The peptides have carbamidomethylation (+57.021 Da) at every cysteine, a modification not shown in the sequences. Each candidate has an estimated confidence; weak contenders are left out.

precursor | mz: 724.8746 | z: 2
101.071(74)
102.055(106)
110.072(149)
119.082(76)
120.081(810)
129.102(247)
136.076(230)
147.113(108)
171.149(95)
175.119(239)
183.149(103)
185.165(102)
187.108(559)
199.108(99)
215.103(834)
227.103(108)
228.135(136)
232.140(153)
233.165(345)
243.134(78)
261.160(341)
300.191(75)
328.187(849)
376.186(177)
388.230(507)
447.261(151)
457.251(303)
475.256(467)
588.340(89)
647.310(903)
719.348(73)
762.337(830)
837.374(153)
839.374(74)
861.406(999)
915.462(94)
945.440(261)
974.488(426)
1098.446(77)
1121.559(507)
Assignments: 175.119 y(1); 232.140 y(2); 388.230 y(4); 647.310 y(7); 762.337 y(8); 861.406 y(9); 974.488 y(10); 1121.559 y(11); 215.103 b(2); 328.187 b(3); 475.256 b(4); 588.340 b(5); 187.108 a(2); 300.191 a(3); 447.261 a(4); 233.165 int. IF-CO; 261.160 int. IF; 120.081 Imm-F
First choice: DVIFLVDGSDGVGR (confidence 99%)
Modified residues: none; Calculated monoisotopic mass: 1447.7307 Da; Precursor error: +2.7 ppm; Intensity explained: 76%; Bond coverage: 9 of 13; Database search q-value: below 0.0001

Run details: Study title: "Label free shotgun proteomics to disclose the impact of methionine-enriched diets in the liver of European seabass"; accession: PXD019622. The sample was taken from Dicentrarchus labrax. The sample: material: liver; time: 85 days of feeding. The proteins had been digested by trypsin. Acquired on Q Exactive.